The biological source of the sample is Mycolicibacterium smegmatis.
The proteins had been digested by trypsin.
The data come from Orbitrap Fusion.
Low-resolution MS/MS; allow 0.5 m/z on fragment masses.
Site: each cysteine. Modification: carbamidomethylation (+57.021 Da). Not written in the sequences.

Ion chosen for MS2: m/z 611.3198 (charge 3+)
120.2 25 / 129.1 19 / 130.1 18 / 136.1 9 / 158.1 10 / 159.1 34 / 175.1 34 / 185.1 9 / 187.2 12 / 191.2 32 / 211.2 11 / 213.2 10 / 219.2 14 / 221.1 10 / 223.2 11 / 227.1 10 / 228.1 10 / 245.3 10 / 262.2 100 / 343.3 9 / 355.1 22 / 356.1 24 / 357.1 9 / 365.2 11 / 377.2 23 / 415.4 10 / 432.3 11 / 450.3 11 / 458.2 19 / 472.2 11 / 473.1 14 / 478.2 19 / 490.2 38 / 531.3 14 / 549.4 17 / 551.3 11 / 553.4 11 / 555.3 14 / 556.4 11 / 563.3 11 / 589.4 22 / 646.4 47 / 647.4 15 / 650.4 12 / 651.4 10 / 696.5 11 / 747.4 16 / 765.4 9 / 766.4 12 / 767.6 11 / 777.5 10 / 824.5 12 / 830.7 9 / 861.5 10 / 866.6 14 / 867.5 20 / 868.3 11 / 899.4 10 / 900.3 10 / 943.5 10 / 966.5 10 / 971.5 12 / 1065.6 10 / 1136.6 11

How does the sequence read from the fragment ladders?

At charge 3+, a precursor m/z of 611.3198 gives a neutral mass of 1830.938 Da.

Start at 19.018 (water plus a proton) and follow the y series from the C-terminus:
y1 175.1: +156.1 = R
y2 262.2: +87.1 = S
y3 377.2: +115.0 = D
y4 490.2: +113.0 = L/I
y5 589.4: +99.2 = V
y6 646.4: +57.0 = G
y7 747.4: +101.0 = T
y8 861.5: +114.1 = N
y10 1065.6: +204.1 = a mass that would fit F + G, or G + M(+15.99)
y11 1136.6: +71.0 = A
The whole peptide (MH+) lies 695.3 above the last y ion, matching a gap, left open

Take a proton (1.007) as the start and read the b series from the N-terminus:
b2 219.2: +218.2 = a mass that would fit A + F, or A + M(+15.99), or M + S
b ion 696.5: +477.3 = a gap, left open
b ion 824.5: +128.0 = a mass that would fit K/Q, or A + G
b ion 971.5: +147.0 = F

Given the precursor mass, the b ion at 824.5 and the y ion at 1065.6 break bonds that are 57.1 apart: G

These steps get as far as <gap 218.2><gap 477.3>AGFNTGVLDSR, leaving the gaps open. Any L could be I.

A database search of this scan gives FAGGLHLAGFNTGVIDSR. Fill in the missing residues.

Gap 218.2 -> FA (218.106)
Gap 477.3 -> GGLHL (477.270)
Calculated mass 1830.938 Da; observed 1830.938 Da.

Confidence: 99%
Peak identities:
262.2	y(2)
646.4	y(6)
490.2	y(4)
175.1	y(1)
191.2	a(2)
120.2	immonium F
377.2	y(3)
589.4	y(5)
747.4	y(7)
647.4	y(6) iso1
219.2	b(2)
555.3	a(6)
824.5	b(9)
971.5	b(10)
696.5	b(7)
1136.6	y(11)
861.5	y(8)
1065.6	y(10)
158.1	y(1)-NH3